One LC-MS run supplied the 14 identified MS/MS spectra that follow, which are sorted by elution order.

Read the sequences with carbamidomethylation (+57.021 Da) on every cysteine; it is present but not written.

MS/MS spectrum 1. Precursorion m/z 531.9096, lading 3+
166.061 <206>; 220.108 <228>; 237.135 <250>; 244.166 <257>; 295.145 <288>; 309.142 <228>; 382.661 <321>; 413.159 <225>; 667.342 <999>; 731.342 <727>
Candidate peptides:
  VHDAGHM(ox)VPM(ox)DQPK | 90%
Modifications: oxidation on M7 and oxidation on M10
Share of listed intensity explained: 81%
Taxon: Cajanus cajan
Observed mass: 1592.707 Da
Fragment ions:
166.061 <206> n/a; 220.108 <228> n/a; 237.135 <250> b2; 244.166 <257> y2; 295.145 <288> n/a; 309.142 <228> b6²⁺; 382.661 <321> b7²⁺; 413.159 <225> int(AGHM(ox)); 667.342 <999> y6-CH4SO; 731.342 <727> y6

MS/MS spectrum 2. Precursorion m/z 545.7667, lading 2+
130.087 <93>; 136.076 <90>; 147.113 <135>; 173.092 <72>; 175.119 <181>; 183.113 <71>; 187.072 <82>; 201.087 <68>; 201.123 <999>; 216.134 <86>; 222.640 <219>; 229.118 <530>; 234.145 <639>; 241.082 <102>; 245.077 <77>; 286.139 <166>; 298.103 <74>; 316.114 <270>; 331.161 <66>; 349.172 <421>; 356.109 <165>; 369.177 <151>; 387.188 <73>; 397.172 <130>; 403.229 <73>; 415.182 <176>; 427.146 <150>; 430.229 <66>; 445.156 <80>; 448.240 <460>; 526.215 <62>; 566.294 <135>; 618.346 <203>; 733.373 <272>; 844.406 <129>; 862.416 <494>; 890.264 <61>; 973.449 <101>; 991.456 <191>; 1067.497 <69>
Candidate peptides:
  VEEDAVVDSK | 99%
Modifications: none
Share of listed intensity explained: 76%
Taxon: Cajanus cajan
Observed mass: 1089.519 Da
Fragment ions:
130.087 <93> y1-NH3; 136.076 <90> n/a; 147.113 <135> y1; 173.092 <72> n/a; 175.119 <181> n/a; 183.113 <71> n/a; 187.072 <82> int(DA); 201.087 <68> n/a; 201.123 <999> a2; 216.134 <86> y2-H2O; 222.640 <219> n/a; 229.118 <530> b2; 234.145 <639> y2; 241.082 <102> n/a; 245.077 <77> int(ED); 286.139 <166> int(DAV); 298.103 <74> int(EDA-H2O); 316.114 <270> int(EDA); 331.161 <66> y3-H2O; 349.172 <421> y3; 356.109 <165> n/a; 369.177 <151> n/a; 387.188 <73> n/a; 397.172 <130> n/a; 403.229 <73> n/a; 415.182 <176> int(EDAV); 427.146 <150> n/a; 430.229 <66> y4-H2O; 445.156 <80> int(EEDA); 448.240 <460> y4; 526.215 <62> b5-H2O; 566.294 <135> n/a; 618.346 <203> y6; 733.373 <272> y7; 844.406 <129> y8-H2O; 862.416 <494> y8; 890.264 <61> n/a; 973.449 <101> y9-H2O; 991.456 <191> y9; 1067.497 <69> n/a

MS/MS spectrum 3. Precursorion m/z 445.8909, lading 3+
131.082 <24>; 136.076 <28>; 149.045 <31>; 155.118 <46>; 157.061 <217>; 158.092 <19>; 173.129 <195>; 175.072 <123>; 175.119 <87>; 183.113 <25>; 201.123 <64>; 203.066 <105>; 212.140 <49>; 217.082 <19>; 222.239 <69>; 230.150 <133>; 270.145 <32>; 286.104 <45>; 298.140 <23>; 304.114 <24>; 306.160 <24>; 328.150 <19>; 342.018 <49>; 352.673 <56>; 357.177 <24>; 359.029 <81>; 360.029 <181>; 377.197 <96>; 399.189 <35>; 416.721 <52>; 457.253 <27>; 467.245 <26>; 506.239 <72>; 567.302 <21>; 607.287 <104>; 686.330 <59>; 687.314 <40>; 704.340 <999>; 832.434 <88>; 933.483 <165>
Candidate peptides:
  SDTVTKPTEAMR | 99%
Modifications: none
Share of listed intensity explained: 77%
Observed mass: 1334.651 Da
Fragment ions:
131.082 <24> n/a; 136.076 <28> n/a; 149.045 <31> n/a; 155.118 <46> n/a; 157.061 <217> n/a; 158.092 <19> y1-NH3; 173.129 <195> int(TV-CO); 175.072 <123> a2; 175.119 <87> y1; 183.113 <25> int(TV-H2O); 201.123 <64> int(TV); 203.066 <105> b2; 212.140 <49> int(TK-H2O); 217.082 <19> int(DT); 222.239 <69> n/a; 230.150 <133> int(TK); 270.145 <32> n/a; 286.104 <45> b3-H2O; 298.140 <23> n/a; 304.114 <24> b3; 306.160 <24> y2; 328.150 <19> int(PTE); 342.018 <49> n/a; 352.673 <56> y6²⁺; 357.177 <24> n/a; 359.029 <81> n/a; 360.029 <181> n/a; 377.197 <96> y3; 399.189 <35> int(PTEA); 416.721 <52> y7²⁺; 457.253 <27> n/a; 467.245 <26> y8²⁺; 506.239 <72> y4; 567.302 <21> y10²⁺; 607.287 <104> y5; 686.330 <59> y6-H2O; 687.314 <40> y6-NH3; 704.340 <999> y6; 832.434 <88> y7; 933.483 <165> y8

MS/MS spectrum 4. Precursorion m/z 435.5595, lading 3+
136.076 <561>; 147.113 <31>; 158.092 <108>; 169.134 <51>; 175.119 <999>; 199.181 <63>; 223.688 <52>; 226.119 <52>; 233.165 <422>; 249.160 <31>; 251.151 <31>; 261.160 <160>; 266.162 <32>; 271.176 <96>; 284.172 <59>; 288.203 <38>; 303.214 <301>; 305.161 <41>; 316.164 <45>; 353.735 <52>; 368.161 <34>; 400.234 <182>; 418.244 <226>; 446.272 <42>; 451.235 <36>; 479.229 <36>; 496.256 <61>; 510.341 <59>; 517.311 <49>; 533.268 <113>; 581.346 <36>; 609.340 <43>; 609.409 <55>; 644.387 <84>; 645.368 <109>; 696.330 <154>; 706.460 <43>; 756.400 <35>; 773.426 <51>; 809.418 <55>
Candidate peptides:
  KGFYLYDDKR | 99%
Modifications: none
Share of listed intensity explained: 62%
Observed mass: 1303.657 Da
Fragment ions:
136.076 <561> Imm-Y; 147.113 <31> n/a; 158.092 <108> y1-NH3; 169.134 <51> n/a; 175.119 <999> y1; 199.181 <63> n/a; 223.688 <52> n/a; 226.119 <52> n/a; 233.165 <422> n/a; 249.160 <31> n/a; 251.151 <31> n/a; 261.160 <160> n/a; 266.162 <32> n/a; 271.176 <96> n/a; 284.172 <59> n/a; 288.203 <38> n/a; 303.214 <301> y2; 305.161 <41> n/a; 316.164 <45> b3-NH3; 353.735 <52> n/a; 368.161 <34> int(GFY); 400.234 <182> y3-H2O; 418.244 <226> y3; 446.272 <42> n/a; 451.235 <36> n/a; 479.229 <36> b4-NH3; 496.256 <61> b4; 510.341 <59> n/a; 517.311 <49> n/a; 533.268 <113> y4; 581.346 <36> a5; 609.340 <43> b5; 609.409 <55> n/a; 644.387 <84> n/a; 645.368 <109> n/a; 696.330 <154> y5; 706.460 <43> n/a; 756.400 <35> n/a; 773.426 <51> n/a; 809.418 <55> y6

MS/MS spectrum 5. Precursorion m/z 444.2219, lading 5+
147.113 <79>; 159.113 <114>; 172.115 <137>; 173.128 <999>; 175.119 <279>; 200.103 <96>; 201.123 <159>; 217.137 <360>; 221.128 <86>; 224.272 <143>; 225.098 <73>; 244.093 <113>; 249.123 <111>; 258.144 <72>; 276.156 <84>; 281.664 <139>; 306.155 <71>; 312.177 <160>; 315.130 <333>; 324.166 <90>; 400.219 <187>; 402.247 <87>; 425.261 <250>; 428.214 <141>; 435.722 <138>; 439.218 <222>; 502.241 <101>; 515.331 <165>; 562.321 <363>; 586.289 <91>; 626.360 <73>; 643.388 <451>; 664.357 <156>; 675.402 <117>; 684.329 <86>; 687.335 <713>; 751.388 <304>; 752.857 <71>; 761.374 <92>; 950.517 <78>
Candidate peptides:
  AGADIVSVHCEQSSTIHLHR | 99%
Modifications: only the fixed ones
Share of listed intensity explained: 35%
Taxon: Cajanus cajan
Observed mass: 2216.073 Da
Fragment ions:
147.113 <79> n/a; 159.113 <114> n/a; 172.115 <137> n/a; 173.128 <999> n/a; 175.119 <279> y1; 200.103 <96> b3; 201.123 <159> n/a; 217.137 <360> n/a; 221.128 <86> n/a; 224.272 <143> n/a; 225.098 <73> n/a; 244.093 <113> int(GAD); 249.123 <111> n/a; 258.144 <72> n/a; 276.156 <84> n/a; 281.664 <139> y4²⁺; 306.155 <71> int(SVH-H2O); 312.177 <160> y2; 315.130 <333> b4; 324.166 <90> int(SVH); 400.219 <187> a5; 402.247 <87> n/a; 425.261 <250> y3; 428.214 <141> b5; 435.722 <138> n/a; 439.218 <222> n/a; 502.241 <101> y12³⁺; 515.331 <165> n/a; 562.321 <363> y4; 586.289 <91> n/a; 626.360 <73> n/a; 643.388 <451> n/a; 664.357 <156> n/a; 675.402 <117> y5; 684.329 <86> y11²⁺; 687.335 <713> n/a; 751.388 <304> n/a; 752.857 <71> y12²⁺; 761.374 <92> n/a; 950.517 <78> y8

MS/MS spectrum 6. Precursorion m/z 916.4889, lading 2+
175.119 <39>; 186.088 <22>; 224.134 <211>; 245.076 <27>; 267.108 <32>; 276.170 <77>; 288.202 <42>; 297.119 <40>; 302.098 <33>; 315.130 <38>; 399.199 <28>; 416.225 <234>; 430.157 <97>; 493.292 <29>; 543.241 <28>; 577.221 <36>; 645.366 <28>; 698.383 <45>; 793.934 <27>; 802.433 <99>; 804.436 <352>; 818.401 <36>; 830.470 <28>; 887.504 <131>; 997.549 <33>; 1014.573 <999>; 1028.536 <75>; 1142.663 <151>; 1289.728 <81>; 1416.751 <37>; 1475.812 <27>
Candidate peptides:
  IDEGQFKPIPYKPGSR | 90%
Modifications: none
Share of listed intensity explained: 81%
Taxon: Cajanus cajan
Observed mass: 1830.963 Da
Fragment ions:
175.119 <39> y1; 186.088 <22> int(GQ); 224.134 <211> n/a; 245.076 <27> int(DE); 267.108 <32> n/a; 276.170 <77> int(FK); 288.202 <42> n/a; 297.119 <40> int(EGQ-H2O); 302.098 <33> int(DEG); 315.130 <38> int(EGQ); 399.199 <28> y4-NH3; 416.225 <234> y4; 430.157 <97> int(DEGQ); 493.292 <29> n/a; 543.241 <28> b5; 577.221 <36> n/a; 645.366 <28> y11²⁺; 698.383 <45> n/a; 793.934 <27> n/a; 802.433 <99> y14²⁺; 804.436 <352> y7; 818.401 <36> b7; 830.470 <28> n/a; 887.504 <131> n/a; 997.549 <33> y9-NH3; 1014.573 <999> y9; 1028.536 <75> b9; 1142.663 <151> y10; 1289.728 <81> y11; 1416.751 <37> b12; 1475.812 <27> n/a

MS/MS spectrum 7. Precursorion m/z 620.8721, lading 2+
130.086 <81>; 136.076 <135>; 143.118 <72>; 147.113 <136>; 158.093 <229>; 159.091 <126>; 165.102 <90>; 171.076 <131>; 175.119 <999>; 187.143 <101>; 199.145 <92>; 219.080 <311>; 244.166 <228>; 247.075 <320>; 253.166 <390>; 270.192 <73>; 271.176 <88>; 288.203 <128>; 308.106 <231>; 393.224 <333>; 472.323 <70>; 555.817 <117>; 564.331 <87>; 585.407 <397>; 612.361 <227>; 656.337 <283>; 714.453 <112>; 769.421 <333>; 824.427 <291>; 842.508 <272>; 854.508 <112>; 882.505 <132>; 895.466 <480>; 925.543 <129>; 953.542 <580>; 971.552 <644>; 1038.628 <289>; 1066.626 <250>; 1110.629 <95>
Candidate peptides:
  LREQELIALR | 99%
Modifications: none
Share of listed intensity explained: 66%
Taxon: Cajanus cajan
Observed mass: 1239.730 Da
Fragment ions:
130.086 <81> n/a; 136.076 <135> n/a; 143.118 <72> n/a; 147.113 <136> n/a; 158.093 <229> y1-NH3; 159.091 <126> n/a; 165.102 <90> n/a; 171.076 <131> n/a; 175.119 <999> y1; 187.143 <101> n/a; 199.145 <92> n/a; 219.080 <311> n/a; 244.166 <228> n/a; 247.075 <320> n/a; 253.166 <390> b2-NH3; 270.192 <73> b2; 271.176 <88> y2-NH3; 288.203 <128> y2; 308.106 <231> n/a; 393.224 <333> n/a; 472.323 <70> y4; 555.817 <117> y9-NH3²⁺; 564.331 <87> y9²⁺; 585.407 <397> y5; 612.361 <227> precursor-NH3²⁺; 656.337 <283> b5; 714.453 <112> y6; 769.421 <333> b6; 824.427 <291> n/a; 842.508 <272> y7; 854.508 <112> a7; 882.505 <132> b7; 895.466 <480> n/a; 925.543 <129> a8; 953.542 <580> b8; 971.552 <644> y8; 1038.628 <289> a9; 1066.626 <250> b9; 1110.629 <95> y9-NH3

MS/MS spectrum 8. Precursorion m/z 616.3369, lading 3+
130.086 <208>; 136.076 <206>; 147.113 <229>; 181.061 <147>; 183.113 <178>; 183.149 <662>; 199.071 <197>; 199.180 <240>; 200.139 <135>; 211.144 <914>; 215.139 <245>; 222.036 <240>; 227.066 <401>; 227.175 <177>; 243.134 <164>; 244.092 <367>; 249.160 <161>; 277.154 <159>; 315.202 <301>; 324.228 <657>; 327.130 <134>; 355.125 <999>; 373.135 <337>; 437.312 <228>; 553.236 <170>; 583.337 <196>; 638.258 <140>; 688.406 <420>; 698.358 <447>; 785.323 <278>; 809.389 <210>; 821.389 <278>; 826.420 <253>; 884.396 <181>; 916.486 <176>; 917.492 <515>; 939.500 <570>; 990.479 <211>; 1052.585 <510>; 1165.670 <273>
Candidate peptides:
  EDQVPLIIIQHNDGKK | 99%
Modifications: none
Share of listed intensity explained: 69%
Taxon: Cajanus cajan
Observed mass: 1845.989 Da
Fragment ions:
130.086 <208> y1-NH3; 136.076 <206> n/a; 147.113 <229> y1; 181.061 <147> n/a; 183.113 <178> n/a; 183.149 <662> int(PL-CO); 199.071 <197> n/a; 199.180 <240> int(LI-CO); 200.139 <135> n/a; 211.144 <914> int(PL); 215.139 <245> n/a; 222.036 <240> n/a; 227.066 <401> b2-H2O; 227.175 <177> int(LI); 243.134 <164> n/a; 244.092 <367> int(DQ); 249.160 <161> n/a; 277.154 <159> n/a; 315.202 <301> y3-NH3; 324.228 <657> int(PLI); 327.130 <134> n/a; 355.125 <999> b3-H2O; 373.135 <337> b3; 437.312 <228> int(PLII); 553.236 <170> n/a; 583.337 <196> y10²⁺; 638.258 <140> n/a; 688.406 <420> y12²⁺; 698.358 <447> y6; 785.323 <278> n/a; 809.389 <210> y7-NH3; 821.389 <278> n/a; 826.420 <253> y7; 884.396 <181> n/a; 916.486 <176> n/a; 917.492 <515> n/a; 939.500 <570> y8; 990.479 <211> n/a; 1052.585 <510> y9; 1165.670 <273> y10

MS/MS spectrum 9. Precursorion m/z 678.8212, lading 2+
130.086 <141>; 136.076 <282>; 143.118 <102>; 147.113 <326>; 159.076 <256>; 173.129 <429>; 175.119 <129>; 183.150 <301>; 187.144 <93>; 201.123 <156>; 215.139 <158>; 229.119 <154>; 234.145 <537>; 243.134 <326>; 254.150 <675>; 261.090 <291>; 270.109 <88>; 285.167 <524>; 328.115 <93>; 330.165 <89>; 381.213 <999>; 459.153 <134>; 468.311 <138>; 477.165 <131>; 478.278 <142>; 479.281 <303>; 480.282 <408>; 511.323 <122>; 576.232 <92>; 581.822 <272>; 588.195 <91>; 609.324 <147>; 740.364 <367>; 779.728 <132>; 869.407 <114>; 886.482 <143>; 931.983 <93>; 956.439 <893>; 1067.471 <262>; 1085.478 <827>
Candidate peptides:
  ASIESEMEVFSK | 99%
Modifications: none
Share of listed intensity explained: 70%
Taxon: Cajanus cajan
Observed mass: 1355.628 Da
Fragment ions:
130.086 <141> y1-NH3; 136.076 <282> n/a; 143.118 <102> n/a; 147.113 <326> y1; 159.076 <256> b2; 173.129 <429> int(SI-CO); 175.119 <129> n/a; 183.150 <301> n/a; 187.144 <93> n/a; 201.123 <156> int(SI); 215.139 <158> int(IE-CO); 229.119 <154> int(EV); 234.145 <537> y2; 243.134 <326> int(IE); 254.150 <675> b3-H2O; 261.090 <291> int(EM); 270.109 <88> n/a; 285.167 <524> n/a; 328.115 <93> n/a; 330.165 <89> int(SIE); 381.213 <999> y3; 459.153 <134> n/a; 468.311 <138> n/a; 477.165 <131> int(ESEM); 478.278 <142> n/a; 479.281 <303> n/a; 480.282 <408> y4; 511.323 <122> n/a; 576.232 <92> n/a; 581.822 <272> n/a; 588.195 <91> n/a; 609.324 <147> y5; 740.364 <367> y6; 779.728 <132> n/a; 869.407 <114> y7; 886.482 <143> n/a; 931.983 <93> n/a; 956.439 <893> y8; 1067.471 <262> y9-H2O; 1085.478 <827> y9

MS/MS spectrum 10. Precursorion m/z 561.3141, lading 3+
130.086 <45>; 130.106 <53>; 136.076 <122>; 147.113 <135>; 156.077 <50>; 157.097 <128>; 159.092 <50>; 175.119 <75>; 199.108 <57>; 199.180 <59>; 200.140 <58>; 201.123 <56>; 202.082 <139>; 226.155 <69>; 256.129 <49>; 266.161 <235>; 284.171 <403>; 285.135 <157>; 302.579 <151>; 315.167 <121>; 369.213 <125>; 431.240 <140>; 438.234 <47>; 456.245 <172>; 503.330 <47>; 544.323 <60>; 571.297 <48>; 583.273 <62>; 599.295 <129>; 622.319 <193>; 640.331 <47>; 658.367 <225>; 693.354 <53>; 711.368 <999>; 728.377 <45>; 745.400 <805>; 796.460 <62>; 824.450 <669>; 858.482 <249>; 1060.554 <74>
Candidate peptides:
  KPTEPSALISNLFHK | 99%
Modifications: none
Share of listed intensity explained: 84%
Taxon: Cajanus cajan
Observed mass: 1680.920 Da
Fragment ions:
130.086 <45> y1-NH3; 130.106 <53> n/a; 136.076 <122> n/a; 147.113 <135> y1; 156.077 <50> n/a; 157.097 <128> n/a; 159.092 <50> n/a; 175.119 <75> n/a; 199.108 <57> int(PT); 199.180 <59> n/a; 200.140 <58> n/a; 201.123 <56> int(IS); 202.082 <139> int(SN); 226.155 <69> b2; 256.129 <49> int(PSA); 266.161 <235> y2-H2O; 284.171 <403> y2; 285.135 <157> int(FH); 302.579 <151> n/a; 315.167 <121> int(ISN); 369.213 <125> int(PSAL); 431.240 <140> y3; 438.234 <47> b4-H2O; 456.245 <172> b4; 503.330 <47> n/a; 544.323 <60> y4; 571.297 <48> n/a; 583.273 <62> int(PTEPSA); 599.295 <129> n/a; 622.319 <193> b6-H2O; 640.331 <47> b6; 658.367 <225> y5; 693.354 <53> b7-H2O; 711.368 <999> b7; 728.377 <45> y6-NH3; 745.400 <805> y6; 796.460 <62> a8; 824.450 <669> b8; 858.482 <249> y7; 1060.554 <74> n/a

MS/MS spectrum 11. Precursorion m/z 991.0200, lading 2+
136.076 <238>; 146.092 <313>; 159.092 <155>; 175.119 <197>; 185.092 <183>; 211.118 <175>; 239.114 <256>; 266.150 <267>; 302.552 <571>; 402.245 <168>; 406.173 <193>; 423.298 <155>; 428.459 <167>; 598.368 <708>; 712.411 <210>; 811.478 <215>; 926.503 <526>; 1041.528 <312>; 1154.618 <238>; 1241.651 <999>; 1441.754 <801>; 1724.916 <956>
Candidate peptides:
  QQPSVSLSLDDVNPVGLGR | 99%
Modifications: none
Share of listed intensity explained: 72%
Taxon: Cajanus cajan
Observed mass: 1980.025 Da
Fragment ions:
136.076 <238> n/a; 146.092 <313> n/a; 159.092 <155> n/a; 175.119 <197> y1; 185.092 <183> int(PS); 211.118 <175> n/a; 239.114 <256> b2-H2O; 266.150 <267> n/a; 302.552 <571> n/a; 402.245 <168> y4; 406.173 <193> n/a; 423.298 <155> n/a; 428.459 <167> n/a; 598.368 <708> y6; 712.411 <210> y7; 811.478 <215> y8; 926.503 <526> y9; 1041.528 <312> y10; 1154.618 <238> y11; 1241.651 <999> y12; 1441.754 <801> y14; 1724.916 <956> y17

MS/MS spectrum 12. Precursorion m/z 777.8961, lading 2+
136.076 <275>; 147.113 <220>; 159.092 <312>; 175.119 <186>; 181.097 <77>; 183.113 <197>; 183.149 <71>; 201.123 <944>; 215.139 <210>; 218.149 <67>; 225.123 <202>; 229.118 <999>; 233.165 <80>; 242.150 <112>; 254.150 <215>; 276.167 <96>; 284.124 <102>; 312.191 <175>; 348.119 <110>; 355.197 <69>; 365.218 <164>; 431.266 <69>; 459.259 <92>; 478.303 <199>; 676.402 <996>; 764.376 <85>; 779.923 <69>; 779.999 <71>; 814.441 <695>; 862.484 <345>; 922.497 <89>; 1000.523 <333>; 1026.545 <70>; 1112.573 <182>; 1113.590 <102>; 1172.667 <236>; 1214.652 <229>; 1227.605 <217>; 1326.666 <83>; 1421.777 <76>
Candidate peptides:
  VEVDSYWPTLFAK | 99%
Modifications: none
Share of listed intensity explained: 60%
Taxon: Cajanus cajan
Observed mass: 1553.778 Da
Fragment ions:
136.076 <275> Imm-Y; 147.113 <220> y1; 159.092 <312> Imm-W; 175.119 <186> n/a; 181.097 <77> n/a; 183.113 <197> n/a; 183.149 <71> n/a; 201.123 <944> a2; 215.139 <210> int(TL); 218.149 <67> y2; 225.123 <202> n/a; 229.118 <999> b2; 233.165 <80> n/a; 242.150 <112> n/a; 254.150 <215> n/a; 276.167 <96> n/a; 284.124 <102> n/a; 312.191 <175> int(PTL); 348.119 <110> n/a; 355.197 <69> n/a; 365.218 <164> y3; 431.266 <69> n/a; 459.259 <92> int(PTLF); 478.303 <199> y4; 676.402 <996> y6; 764.376 <85> n/a; 779.923 <69> n/a; 779.999 <71> n/a; 814.441 <695> n/a; 862.484 <345> y7; 922.497 <89> n/a; 1000.523 <333> n/a; 1026.545 <70> n/a; 1112.573 <182> y9; 1113.590 <102> n/a; 1172.667 <236> n/a; 1214.652 <229> n/a; 1227.605 <217> y10; 1326.666 <83> y11; 1421.777 <76> n/a

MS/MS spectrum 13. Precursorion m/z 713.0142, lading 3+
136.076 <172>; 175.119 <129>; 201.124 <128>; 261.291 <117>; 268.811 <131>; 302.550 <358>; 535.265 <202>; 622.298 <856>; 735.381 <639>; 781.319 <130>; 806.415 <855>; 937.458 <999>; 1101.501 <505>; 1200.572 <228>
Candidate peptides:
  EKGEDASIEAAVMAISSCLR | 90%
Modifications: only the fixed ones
Share of listed intensity explained: 83%
Taxon: Cajanus cajan
Observed mass: 2136.021 Da
Fragment ions:
136.076 <172> n/a; 175.119 <129> y1; 201.124 <128> int(SI); 261.291 <117> n/a; 268.811 <131> n/a; 302.550 <358> n/a; 535.265 <202> y4; 622.298 <856> y5; 735.381 <639> y6; 781.319 <130> n/a; 806.415 <855> y7; 937.458 <999> y8; 1101.501 <505> b11; 1200.572 <228> b12

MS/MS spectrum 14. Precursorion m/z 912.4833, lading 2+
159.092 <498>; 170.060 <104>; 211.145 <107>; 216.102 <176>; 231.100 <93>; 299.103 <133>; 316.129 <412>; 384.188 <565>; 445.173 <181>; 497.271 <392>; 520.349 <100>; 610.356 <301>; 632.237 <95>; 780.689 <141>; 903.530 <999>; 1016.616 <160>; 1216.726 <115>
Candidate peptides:
  WEEYSLLPSAQILFK | 90%
Modifications: none
Share of listed intensity explained: 84%
Taxon: Cajanus cajan
Observed mass: 1822.952 Da
Fragment ions:
159.092 <498> Imm-W; 170.060 <104> n/a; 211.145 <107> int(LP); 216.102 <176> n/a; 231.100 <93> n/a; 299.103 <133> n/a; 316.129 <412> b2; 384.188 <565> int(PSAQ); 445.173 <181> b3; 497.271 <392> int(PSAQI); 520.349 <100> y4; 610.356 <301> int(PSAQIL); 632.237 <95> n/a; 780.689 <141> n/a; 903.530 <999> y8; 1016.616 <160> y9; 1216.726 <115> y11

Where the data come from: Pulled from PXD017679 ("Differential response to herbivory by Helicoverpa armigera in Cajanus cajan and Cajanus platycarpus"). The sample was taken from Cajanus cajan. Leaf proteomes of pod borer susceptible Cajanus cajan and resistant wild relative Cajanus platycarpus are compared after Helicoverpa armigera herbivory. The design likely includes control and herbivore-fed leaves at time points such as 96 h. Sample details: material: leaf. The enzyme used for digestion was trypsin. Instrument used: Q Exactive HF.